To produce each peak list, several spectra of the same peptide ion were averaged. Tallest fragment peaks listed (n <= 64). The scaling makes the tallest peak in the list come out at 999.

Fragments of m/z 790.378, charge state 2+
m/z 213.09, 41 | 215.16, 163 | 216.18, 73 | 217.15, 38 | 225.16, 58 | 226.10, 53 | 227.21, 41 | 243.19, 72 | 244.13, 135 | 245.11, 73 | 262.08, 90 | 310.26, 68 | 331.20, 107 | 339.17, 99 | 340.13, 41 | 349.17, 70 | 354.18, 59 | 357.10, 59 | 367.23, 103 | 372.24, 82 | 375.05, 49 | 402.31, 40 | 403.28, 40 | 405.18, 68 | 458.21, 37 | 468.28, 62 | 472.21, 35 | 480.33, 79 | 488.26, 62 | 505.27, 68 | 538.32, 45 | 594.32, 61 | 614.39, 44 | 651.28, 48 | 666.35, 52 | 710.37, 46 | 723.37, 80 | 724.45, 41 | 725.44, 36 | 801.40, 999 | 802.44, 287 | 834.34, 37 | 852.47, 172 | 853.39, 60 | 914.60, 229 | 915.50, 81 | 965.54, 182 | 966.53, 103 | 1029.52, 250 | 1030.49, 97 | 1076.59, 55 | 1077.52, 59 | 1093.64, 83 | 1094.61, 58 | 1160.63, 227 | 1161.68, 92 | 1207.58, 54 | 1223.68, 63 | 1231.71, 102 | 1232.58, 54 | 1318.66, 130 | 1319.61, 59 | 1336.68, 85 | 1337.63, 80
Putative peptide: ELNEQLEEN(+0.98)LGYK, 90%; ELN(+0.98)EQLEENLGYK, 5%
These differ only in where the modification sits.
Share of listed intensity explained: 18%
Protein match: Phosphoenolpyruvate carboxylase (ppc, P00864)
Identified fragments, taking the likeliest candidate:
- a2, 215.16
- y3, 367.23
- b3-18, 339.17
- y4, 480.33
- b2, 243.19
- y3-18, 349.17
- y2, 310.26
- y10, 1223.68
- b4-18, 468.28
- b3, 357.10
- y9-17, 1077.52
- b2-18, 225.16
- y9-18, 1076.59
- b6-17, 710.37
- b5, 614.39
- a4, 458.21

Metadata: Biological source: Escherichia coli. Fragmentation mode: HCD. Fragments were measured at unit resolution, so match them within 0.5 m/z.